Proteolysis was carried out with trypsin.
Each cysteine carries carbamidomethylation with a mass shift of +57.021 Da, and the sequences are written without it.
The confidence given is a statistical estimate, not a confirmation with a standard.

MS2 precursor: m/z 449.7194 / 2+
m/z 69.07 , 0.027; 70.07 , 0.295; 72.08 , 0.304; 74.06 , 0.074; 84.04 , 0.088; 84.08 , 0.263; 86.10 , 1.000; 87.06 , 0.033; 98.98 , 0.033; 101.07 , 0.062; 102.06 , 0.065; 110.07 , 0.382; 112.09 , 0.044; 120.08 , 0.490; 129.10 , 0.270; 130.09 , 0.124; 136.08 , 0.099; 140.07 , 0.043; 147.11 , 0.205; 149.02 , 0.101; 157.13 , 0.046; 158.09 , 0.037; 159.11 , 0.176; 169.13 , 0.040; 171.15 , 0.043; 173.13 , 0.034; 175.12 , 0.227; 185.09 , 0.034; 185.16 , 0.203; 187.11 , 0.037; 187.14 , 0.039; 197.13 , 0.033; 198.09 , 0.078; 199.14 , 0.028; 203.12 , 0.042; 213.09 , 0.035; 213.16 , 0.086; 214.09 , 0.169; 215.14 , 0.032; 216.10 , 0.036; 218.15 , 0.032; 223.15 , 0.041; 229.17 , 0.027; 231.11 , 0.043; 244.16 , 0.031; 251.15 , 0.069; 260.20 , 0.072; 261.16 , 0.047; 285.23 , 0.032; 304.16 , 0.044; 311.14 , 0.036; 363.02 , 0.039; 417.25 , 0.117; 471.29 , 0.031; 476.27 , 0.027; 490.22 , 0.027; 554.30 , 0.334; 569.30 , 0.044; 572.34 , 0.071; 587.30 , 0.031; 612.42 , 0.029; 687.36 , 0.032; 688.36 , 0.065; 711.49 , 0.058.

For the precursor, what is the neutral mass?
897.424 Da, obtained as 2 × (m/z − 1.00728).

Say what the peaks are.
147.11: y_1 +K; 260.20: y_2 +L; 476.27: y_4 +SE; 129.10: y_1-H2O; 130.09: y_1-NH3; 587.30: y_5-NH3; 687.36: y_6-CH4SO; 231.11: b_2-CH4SO; 84.04: immonium E-H2O; 84.08: immonium K-NH3; 86.10: immonium L/I; 101.07: immonium Q; 102.06: immonium E; 120.08: immonium F

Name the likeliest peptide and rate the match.
FM(ox)QSELK
Assignment confidence: 0.95

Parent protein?
26S protease regulatory subunit 6a, putative (G4M0R9), residues 42 to 48 (not unique: other genes encoding it, 2).

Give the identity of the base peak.
Peak at m/z 86.10, assigned immonium L/I: the immonium ion of leucine or isoleucine.

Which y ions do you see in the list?
y1, y2 and y4.

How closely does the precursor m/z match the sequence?
By calculation the m/z is 449.7206, which means an error of -2.6 ppm.